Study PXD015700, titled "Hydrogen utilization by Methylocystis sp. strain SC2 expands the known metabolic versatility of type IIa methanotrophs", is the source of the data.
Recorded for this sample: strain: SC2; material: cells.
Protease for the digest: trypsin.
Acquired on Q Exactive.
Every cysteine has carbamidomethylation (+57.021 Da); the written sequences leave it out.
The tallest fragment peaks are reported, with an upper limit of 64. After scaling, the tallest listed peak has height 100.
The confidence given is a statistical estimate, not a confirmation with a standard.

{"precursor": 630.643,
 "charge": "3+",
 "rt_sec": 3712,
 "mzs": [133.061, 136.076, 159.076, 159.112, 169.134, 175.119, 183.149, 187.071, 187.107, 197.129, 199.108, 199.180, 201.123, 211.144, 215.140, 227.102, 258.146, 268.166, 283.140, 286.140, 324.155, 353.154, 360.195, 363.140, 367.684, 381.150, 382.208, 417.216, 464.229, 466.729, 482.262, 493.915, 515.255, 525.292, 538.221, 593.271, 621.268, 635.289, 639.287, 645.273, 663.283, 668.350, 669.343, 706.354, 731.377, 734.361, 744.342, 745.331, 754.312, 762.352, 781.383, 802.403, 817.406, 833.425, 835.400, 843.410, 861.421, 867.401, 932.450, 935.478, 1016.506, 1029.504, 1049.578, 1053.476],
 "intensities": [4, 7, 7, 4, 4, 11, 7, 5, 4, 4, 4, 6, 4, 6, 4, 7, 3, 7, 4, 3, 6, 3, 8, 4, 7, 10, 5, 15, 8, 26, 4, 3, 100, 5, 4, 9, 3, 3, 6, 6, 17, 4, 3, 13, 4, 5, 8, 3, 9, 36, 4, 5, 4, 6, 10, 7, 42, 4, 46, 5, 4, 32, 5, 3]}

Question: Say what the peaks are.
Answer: 159.076 is a(2) | 169.134 is int(VP-CO) | 175.119 is y(1) | 187.071 is b(2) | 197.129 is int(VP) | 199.108 is int(PE-CO) | 227.102 is int(PE) | 283.140 is int(PNA) | 324.155 is int(PPE) | 353.154 is a(4) | 363.140 is b(4)-H2O | 381.150 is b(4) | 382.208 is int(PNAV) | 464.229 is y(4) | 466.729 is y(8)++ | 515.255 is y(9)++ | 593.271 is y(5) | 635.289 is a(7) | 645.273 is b(7)-H2O | 663.283 is b(7) | 706.354 is y(6) | 734.361 is a(8) | 744.342 is b(8)-H2O | 745.331 is b(8)-NH3 | 762.352 is b(8) | 833.425 is a(9) | 835.400 is y(7) | 843.410 is b(9)-H2O | 861.421 is b(9) | 932.450 is y(8) | 1029.504 is y(9)

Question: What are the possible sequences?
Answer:
1. EGGHPNAVVPPELEASMR - 0.99

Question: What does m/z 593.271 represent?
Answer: Peak at m/z 593.271, assigned y(5): the last 5 residues (EASMR), charge 1+.

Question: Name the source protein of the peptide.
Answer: Cytochrome bd-I ubiquinol oxidase subunit CydA (EHO51_14210, A0A3G8M7P5, Methylocystis rosea), residues 333 to 350.